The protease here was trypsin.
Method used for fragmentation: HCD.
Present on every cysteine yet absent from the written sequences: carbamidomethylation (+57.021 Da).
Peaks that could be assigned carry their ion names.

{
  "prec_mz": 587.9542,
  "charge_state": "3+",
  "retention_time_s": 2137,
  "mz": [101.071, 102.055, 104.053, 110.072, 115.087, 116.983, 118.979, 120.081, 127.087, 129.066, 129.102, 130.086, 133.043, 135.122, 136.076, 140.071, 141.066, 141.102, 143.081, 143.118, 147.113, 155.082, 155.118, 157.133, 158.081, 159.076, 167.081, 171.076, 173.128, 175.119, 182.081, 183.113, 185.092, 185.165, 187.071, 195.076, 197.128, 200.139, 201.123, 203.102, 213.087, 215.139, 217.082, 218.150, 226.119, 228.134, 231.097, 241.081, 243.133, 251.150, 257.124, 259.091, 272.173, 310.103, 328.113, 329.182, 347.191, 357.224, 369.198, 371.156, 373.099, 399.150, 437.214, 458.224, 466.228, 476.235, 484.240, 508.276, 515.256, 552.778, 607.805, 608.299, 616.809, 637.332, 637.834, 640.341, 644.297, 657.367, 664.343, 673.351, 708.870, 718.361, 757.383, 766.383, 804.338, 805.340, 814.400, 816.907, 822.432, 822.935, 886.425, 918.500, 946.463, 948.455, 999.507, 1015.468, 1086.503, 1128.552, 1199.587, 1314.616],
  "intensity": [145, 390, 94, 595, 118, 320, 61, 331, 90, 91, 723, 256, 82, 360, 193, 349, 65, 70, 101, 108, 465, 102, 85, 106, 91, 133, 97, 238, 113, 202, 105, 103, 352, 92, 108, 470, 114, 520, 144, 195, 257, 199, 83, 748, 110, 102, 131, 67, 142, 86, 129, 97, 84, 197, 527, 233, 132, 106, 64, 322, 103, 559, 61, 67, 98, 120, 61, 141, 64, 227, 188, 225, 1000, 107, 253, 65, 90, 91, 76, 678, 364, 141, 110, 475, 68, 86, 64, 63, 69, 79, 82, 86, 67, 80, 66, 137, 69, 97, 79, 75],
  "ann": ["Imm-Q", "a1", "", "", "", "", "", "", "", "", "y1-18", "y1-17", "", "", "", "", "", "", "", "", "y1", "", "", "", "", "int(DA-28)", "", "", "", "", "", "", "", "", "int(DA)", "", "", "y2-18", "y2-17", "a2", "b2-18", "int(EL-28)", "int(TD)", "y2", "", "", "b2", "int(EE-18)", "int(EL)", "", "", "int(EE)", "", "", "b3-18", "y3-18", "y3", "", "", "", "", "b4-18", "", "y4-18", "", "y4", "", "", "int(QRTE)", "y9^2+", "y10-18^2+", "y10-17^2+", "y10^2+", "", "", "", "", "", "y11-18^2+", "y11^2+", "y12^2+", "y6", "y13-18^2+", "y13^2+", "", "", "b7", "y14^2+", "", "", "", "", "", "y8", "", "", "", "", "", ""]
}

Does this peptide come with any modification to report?
The answer is no.

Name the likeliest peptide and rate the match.
ETDAIQRTEELEEAK [0.99]